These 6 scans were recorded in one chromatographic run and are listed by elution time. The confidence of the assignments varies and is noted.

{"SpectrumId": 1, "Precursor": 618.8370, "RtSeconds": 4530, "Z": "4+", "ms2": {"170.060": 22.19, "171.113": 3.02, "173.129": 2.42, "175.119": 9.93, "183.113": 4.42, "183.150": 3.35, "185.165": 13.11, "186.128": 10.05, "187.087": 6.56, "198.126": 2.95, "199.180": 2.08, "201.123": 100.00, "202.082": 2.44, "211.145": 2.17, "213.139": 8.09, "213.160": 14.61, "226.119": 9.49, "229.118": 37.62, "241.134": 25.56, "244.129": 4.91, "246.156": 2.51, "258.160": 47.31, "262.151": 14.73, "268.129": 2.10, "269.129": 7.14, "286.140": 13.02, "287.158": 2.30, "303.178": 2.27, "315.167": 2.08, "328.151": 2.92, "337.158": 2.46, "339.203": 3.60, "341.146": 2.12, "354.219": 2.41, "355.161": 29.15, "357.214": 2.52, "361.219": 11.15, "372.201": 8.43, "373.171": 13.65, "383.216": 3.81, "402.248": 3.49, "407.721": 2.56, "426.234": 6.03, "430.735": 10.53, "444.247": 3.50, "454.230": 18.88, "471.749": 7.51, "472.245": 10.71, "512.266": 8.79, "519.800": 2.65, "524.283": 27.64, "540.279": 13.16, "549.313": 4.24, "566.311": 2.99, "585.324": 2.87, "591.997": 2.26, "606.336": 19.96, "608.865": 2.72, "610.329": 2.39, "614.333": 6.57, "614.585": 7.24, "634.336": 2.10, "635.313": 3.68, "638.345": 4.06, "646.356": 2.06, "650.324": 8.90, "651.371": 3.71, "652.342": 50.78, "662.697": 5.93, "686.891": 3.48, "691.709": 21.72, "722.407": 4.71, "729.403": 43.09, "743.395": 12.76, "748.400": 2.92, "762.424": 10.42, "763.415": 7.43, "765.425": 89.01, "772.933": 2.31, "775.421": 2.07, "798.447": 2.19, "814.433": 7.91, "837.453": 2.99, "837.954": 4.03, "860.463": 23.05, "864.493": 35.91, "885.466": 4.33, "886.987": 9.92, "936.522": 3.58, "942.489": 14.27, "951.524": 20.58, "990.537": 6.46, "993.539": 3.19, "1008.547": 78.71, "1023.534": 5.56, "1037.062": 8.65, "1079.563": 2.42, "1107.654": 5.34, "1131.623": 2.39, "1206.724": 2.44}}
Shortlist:
#1 WVLSNVVERLPVHGAAHGFVAGR isolated at M+1 (0.70)
#2 WVLSN[+0.9840]VVERLPVHGAAHGFVAGR (0.20)
The extra dalton could be deamidation or an isotope peak.
Neutral mass: 2471.319 Da (M+1 peak)
What each peak is (first sequence): 258.16: a2, 729.40: y21 3+, 691.71: y20 3+, 606.34: y6, 942.49: y10, 540.28: y11 2+, 743.40: y7, 762.42: y22 3+, 175.12: y1, 886.99: y17 2+, 1037.06: y20 2+, 372.20: y7 2+, 814.43: y8, 471.75: y10 2+, 614.59: parent-NH3 4+ M+1, 614.33: parent-NH3 4+, 662.70: y19 3+, 885.47: y9, 549.31: y5, 638.35: y13 2+, 837.95: y16 2+ M+1, 936.52: y18 2+, 402.25: y4, 993.54: y19 2+, 837.45: y16 2+, 407.72: y8 2+, 772.93: y15 2+, 303.18: y3, 798.45: b7, 315.17: internal LSN

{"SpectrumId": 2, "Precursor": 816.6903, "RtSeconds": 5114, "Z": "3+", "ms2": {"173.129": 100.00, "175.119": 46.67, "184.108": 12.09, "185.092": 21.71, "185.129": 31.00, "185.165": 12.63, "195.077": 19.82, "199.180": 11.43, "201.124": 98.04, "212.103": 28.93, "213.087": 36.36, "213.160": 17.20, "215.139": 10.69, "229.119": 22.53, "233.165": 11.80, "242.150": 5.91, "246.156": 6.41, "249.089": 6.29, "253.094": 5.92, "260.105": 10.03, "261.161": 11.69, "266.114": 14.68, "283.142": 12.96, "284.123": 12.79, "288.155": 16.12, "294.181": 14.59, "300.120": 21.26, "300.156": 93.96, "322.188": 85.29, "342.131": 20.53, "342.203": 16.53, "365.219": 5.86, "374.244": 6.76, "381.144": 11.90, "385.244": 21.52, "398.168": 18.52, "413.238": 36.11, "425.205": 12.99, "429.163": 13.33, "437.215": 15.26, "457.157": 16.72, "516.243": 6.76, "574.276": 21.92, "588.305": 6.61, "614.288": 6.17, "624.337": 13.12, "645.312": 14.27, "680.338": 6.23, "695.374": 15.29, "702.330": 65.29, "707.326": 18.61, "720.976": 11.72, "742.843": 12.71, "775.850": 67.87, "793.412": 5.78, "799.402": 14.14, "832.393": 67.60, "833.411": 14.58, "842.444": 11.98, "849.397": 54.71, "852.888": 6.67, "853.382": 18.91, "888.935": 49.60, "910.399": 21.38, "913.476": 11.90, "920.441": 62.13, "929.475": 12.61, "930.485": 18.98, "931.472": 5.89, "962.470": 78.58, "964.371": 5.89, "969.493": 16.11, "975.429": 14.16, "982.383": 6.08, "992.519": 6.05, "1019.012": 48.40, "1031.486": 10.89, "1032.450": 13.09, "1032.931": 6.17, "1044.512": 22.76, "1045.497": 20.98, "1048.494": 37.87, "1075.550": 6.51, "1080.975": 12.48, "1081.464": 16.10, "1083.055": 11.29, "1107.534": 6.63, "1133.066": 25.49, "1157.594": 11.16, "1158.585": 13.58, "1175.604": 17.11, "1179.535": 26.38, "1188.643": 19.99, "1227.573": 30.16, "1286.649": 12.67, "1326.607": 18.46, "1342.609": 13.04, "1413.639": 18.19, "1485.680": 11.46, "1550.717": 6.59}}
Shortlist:
#1 SLSPDEN[+0.9840]GYGTFMQAFGAHDFR (0.95)
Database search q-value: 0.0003
Neutral mass: 2447.049 Da
What each peak is: 173.13: a2, 201.12: b2, 322.19: y2, 702.33: y6, 920.44: y8, 849.40: y7, 175.12: y1, 1048.49: y9, 1179.54: y10, 574.28: y4, 910.40: y16 2+, 300.12: internal SPD, 342.13: internal PDE, 1326.61: y11, 457.16: internal PDEN[+0.9840], 288.16: b3, 437.22: y3, 645.31: y5, 429.16: internal SPDE, 425.21: y7 2+, 742.84: y13 2+, 720.98: y19 3+, 516.24: y9-NH3 2+, 852.89: y15 2+

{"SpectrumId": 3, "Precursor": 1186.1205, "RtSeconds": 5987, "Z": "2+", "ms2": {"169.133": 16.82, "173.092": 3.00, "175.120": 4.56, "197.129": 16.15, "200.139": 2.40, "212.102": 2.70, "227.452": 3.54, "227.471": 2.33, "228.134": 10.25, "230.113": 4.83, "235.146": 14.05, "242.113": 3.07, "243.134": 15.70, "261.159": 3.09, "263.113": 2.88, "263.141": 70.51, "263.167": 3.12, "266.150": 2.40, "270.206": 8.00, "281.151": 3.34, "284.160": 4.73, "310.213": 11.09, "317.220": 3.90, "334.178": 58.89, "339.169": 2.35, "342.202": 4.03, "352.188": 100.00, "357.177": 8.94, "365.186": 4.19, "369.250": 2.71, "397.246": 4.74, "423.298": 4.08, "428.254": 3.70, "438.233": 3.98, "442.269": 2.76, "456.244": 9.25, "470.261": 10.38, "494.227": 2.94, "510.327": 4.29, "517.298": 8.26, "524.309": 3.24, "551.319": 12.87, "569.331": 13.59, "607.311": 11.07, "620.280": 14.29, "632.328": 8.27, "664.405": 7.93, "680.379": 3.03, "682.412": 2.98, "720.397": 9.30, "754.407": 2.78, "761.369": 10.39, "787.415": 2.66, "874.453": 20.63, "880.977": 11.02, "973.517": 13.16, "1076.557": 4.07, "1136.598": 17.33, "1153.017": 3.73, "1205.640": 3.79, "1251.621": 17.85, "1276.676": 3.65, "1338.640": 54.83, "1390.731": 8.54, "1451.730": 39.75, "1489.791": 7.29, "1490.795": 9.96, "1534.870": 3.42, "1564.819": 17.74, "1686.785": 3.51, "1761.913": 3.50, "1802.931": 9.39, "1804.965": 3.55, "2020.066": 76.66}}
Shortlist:
#1 IEVQVGQQVNAGDTLVILESMK (0.90)
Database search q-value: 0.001
Neutral mass: 2370.226 Da
What each peak is: 243.13: b2, 569.33: b5, 551.32: b5-H2O, 607.31: y5, 470.26: b4, 1490.80: y14 M+1, 1802.93: y17, 720.40: y6, 1390.73: y13, 1489.79: y14, 365.19: y3, 342.20: b3, 1205.64: y11, 1276.68: y12, 494.23: y4, 754.41: b7

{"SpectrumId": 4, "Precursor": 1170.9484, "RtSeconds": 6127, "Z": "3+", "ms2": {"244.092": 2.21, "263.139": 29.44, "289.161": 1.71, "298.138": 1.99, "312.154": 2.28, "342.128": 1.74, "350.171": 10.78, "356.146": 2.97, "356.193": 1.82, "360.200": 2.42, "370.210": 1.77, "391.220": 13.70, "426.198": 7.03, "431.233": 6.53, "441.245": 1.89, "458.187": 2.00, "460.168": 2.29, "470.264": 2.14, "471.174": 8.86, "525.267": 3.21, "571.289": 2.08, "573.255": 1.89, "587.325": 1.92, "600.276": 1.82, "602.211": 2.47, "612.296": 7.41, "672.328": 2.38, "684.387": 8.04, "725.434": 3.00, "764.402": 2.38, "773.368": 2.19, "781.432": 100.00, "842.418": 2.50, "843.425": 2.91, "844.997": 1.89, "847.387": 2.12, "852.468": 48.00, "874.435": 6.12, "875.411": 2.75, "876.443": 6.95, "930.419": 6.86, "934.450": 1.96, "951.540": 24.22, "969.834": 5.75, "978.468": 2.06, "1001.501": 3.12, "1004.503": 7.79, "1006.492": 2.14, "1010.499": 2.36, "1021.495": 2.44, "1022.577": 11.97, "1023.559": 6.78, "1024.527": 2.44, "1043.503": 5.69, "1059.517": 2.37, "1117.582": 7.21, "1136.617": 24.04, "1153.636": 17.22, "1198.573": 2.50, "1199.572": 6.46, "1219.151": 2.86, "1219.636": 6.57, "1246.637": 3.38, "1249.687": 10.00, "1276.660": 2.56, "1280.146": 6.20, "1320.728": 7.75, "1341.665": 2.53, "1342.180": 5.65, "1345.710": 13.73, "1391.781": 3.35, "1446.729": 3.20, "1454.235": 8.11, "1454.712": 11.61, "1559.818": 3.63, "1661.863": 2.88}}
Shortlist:
#1 KYLDENLGALEVTLTDQDVAAINAVAPPGVAAGGR isolated at M+2 (0.70)
#2 KYLDENLGALEVTLTDQ[+0.9840]DVAAINAVAPPGVAAGGR isolated at M+1 (0.30)
The extra dalton could be deamidation or an isotope peak.
Neutral mass: 3509.823 Da (M+2 peak)
What each peak is (first sequence): 781.43: y9, 852.47: y10, 951.54: y11, 1136.62: y13, 1345.71: b12, 391.22: y9 2+, 1022.58: y12, 1249.69: y14, 684.39: y8, 1004.50: b9, 1320.73: y15, 1117.58: b10, 876.44: b7, 431.23: y5, 1559.82: b14, 1246.64: b11, 1391.78: y16, 1446.73: b13, 1001.50: b18-NH3 2+, 360.20: y4, 764.40: y9-NH3, 1059.52: b19 2+, 460.17: internal TDQD, 244.09: internal EN, 458.19: internal DQDV, 587.33: y7, 356.19: internal NLGA, 370.21: internal AAIN, 289.16: y3

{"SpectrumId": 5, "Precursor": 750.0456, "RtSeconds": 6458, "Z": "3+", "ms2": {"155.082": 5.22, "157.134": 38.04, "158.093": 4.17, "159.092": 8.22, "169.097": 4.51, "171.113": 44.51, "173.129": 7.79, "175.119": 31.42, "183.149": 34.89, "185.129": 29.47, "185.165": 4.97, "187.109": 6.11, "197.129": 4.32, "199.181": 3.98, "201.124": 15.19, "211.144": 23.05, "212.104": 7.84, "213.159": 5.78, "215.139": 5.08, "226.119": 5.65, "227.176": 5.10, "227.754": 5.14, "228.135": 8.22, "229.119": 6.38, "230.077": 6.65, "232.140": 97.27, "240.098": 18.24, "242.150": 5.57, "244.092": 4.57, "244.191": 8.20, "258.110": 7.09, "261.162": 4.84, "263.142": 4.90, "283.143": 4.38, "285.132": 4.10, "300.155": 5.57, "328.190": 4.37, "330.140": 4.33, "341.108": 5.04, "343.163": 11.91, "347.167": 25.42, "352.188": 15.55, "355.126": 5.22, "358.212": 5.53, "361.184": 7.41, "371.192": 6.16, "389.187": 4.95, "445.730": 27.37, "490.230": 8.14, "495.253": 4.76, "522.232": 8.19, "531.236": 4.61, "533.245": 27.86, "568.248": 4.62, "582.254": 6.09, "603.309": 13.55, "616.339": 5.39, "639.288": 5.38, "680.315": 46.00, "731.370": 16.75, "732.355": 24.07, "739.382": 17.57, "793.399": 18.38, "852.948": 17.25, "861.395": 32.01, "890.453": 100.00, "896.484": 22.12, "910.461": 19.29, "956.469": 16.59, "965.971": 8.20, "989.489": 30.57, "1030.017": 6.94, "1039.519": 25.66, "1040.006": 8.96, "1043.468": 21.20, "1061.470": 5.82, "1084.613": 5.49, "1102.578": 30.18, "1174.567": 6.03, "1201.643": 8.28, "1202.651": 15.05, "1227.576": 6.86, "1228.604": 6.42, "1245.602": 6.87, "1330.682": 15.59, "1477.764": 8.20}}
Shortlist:
#1 GIEQDNLFEVLKEELEEGR isolated at M+1 (0.99)
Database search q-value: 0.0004
Neutral mass: 2247.115 Da (M+1 peak)
What each peak is: 232.14: y2, 171.11: b2, 861.40: y7, 175.12: y1, 989.49: y8, 1102.58: y9, 732.36: y6, 910.46: y15 2+, 739.38: y12 2+, 852.95: y14 2+, 1330.68: y11, 1202.65: y10 M+1, 603.31: y5, 343.16: internal DNL, 1201.64: y10, 965.97: y16-NH3 2+, 1477.76: y12, 490.23: y4, 361.18: y3, 1030.02: y17-H2O 2+, 371.19: internal IEQ, 300.16: b3, 495.25: y8 2+, 158.09: y1-NH3

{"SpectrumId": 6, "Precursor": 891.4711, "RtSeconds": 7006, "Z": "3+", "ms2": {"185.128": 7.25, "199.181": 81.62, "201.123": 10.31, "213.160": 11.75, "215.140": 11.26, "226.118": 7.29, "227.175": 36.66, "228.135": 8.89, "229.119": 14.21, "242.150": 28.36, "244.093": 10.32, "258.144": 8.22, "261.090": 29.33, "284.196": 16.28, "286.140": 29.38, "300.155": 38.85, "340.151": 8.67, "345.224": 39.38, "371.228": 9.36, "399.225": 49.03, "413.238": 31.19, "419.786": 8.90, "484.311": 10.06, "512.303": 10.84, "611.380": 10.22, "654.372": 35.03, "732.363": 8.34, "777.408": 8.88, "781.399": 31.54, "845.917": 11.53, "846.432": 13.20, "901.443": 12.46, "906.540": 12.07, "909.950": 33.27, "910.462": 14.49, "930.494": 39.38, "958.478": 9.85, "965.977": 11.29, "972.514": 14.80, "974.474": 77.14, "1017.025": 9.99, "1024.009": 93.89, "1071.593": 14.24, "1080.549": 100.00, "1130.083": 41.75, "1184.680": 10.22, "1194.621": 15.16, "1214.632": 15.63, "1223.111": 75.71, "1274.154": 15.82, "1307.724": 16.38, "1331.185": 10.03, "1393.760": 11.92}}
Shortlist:
#1 LLGEVLVEQEGQALFDLEEEVRR isolated at M+1 (0.90)
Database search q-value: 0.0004
Neutral mass: 2671.391 Da (M+1 peak)
What each peak is: 1080.55: y18 2+, 1024.01: y17 2+, 199.18: a2, 974.47: y16 2+, 1223.11: y21 2+, 399.23: internal LGEV, 1130.08: y19 2+, 930.49: y7, 300.16: internal LGE, 227.18: b2, 909.95: y15 2+, 781.40: y13 2+, 413.24: b4, 286.14: internal GEV, 284.20: b3, 229.12: internal EV, 901.44: y15-NH3 2+, 213.16: internal VL, 845.92: y14 2+, 512.30: b5, 201.12: internal EV-CO, 484.31: a5, 185.13: internal AL

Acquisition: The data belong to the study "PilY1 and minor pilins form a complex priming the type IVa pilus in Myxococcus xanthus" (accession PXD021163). The material is from Myxococcus xanthus DK 1622. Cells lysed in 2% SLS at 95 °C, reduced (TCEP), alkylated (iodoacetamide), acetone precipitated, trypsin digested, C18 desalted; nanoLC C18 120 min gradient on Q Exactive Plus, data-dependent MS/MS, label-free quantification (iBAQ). Sample details: strain: DK1622 derivative. Cleaved with trypsin.